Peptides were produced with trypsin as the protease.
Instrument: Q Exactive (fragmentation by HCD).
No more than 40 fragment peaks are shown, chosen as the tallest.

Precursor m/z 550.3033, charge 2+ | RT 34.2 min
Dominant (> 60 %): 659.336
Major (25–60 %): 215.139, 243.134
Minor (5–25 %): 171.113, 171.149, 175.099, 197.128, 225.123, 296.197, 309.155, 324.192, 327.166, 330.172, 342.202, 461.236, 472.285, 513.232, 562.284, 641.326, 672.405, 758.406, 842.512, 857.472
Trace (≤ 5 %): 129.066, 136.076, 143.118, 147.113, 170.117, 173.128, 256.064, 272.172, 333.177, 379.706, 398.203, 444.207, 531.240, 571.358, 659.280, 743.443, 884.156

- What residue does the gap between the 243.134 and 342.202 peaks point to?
  The interval measures 99.068 and matches valine (V), residue mass 99.068.

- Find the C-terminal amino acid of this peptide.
  Lysine, i.e. K.

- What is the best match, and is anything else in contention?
  1. EIVVPTQADK	almost certain

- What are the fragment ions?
  147.11 (y1), 197.13 (internal VP), 215.14 (a2), 225.12 (b2-H2O), 243.13 (b2), 296.20 (internal VVP), 309.16 (internal PTQ-H2O), 324.19 (b3-H2O), 327.17 (internal PTQ), 330.17 (y6++), 333.18 (y3), 342.20 (b3), 379.71 (y7++), 398.20 (internal PTQA), 444.21 (y4-NH3), 461.24 (y4), 513.23 (internal PTQAD), 562.28 (y5), 641.33 (y6-H2O), 659.34 (y6), 758.41 (y7), 857.47 (y8)

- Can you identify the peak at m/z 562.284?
  m/z 562.284 is assigned as y5, that is, the last 5 residues (TQADK), charge 1+.

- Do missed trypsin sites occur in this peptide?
  None were missed.

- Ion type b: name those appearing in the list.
  b2 and b3.